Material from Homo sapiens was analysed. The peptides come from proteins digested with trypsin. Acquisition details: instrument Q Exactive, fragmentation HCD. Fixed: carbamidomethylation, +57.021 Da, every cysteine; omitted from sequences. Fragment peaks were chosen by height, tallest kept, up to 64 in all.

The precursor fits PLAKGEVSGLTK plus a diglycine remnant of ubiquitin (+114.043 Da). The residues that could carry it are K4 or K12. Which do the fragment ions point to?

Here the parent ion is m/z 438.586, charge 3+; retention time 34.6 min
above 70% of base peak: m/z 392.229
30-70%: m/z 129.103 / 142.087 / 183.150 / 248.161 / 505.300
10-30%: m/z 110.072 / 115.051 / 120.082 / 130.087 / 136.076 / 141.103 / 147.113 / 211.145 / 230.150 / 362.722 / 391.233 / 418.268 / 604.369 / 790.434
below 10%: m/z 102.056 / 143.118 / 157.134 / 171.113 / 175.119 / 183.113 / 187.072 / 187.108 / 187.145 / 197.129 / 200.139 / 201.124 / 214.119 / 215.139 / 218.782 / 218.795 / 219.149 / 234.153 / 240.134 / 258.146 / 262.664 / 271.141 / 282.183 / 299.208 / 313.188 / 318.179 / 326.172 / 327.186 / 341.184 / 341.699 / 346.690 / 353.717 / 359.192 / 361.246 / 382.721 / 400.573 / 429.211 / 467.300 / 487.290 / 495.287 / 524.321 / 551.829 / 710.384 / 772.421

Modification at K4 explains y1 at 147.113, y2 at 248.161 and y5 at 505.300; modification at K12 does not. The modification is placed on K4, which gives PLAK(+114.04)GEVSGLTK.

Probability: 0.99
Fragment annotation:
| m/z | ion |
|---|---|
| 147.113 | y1 |
| 248.161 | y2 |
| 361.246 | y3 |
| 418.268 | y4 |
| 505.300 | y5 |
| 604.369 | y6 |
| 790.434 | y8 |
| 211.145 | b2 |
| 282.183 | b3 |
| 524.321 | b4 |
| 262.664 | b4++ |
| 710.384 | b6 |
| 129.103 | y1-H2O |
| 130.087 | y1-NH3 |
| 230.150 | y2-H2O |
| 201.124 | y4-NH3++ |
| 487.290 | y5-H2O |
| 772.421 | y8-H2O |
| 346.690 | b6-H2O++ |
| 183.150 | a2 |
| 143.118 | int. GL-CO |
| 171.113 | int. GL |
| 187.072 | int. GE |
| 187.108 | int. VS |
| 187.145 | int. LT-CO |
| 197.129 | int. LT-H2O |
| 215.139 | int. LT |
| 240.134 | int. SGL-H2O |
| 258.146 | int. SGL |
| 359.192 | int. SGLT |
| 429.211 | int. K(+114.04)GE |
| 102.056 | immonium E |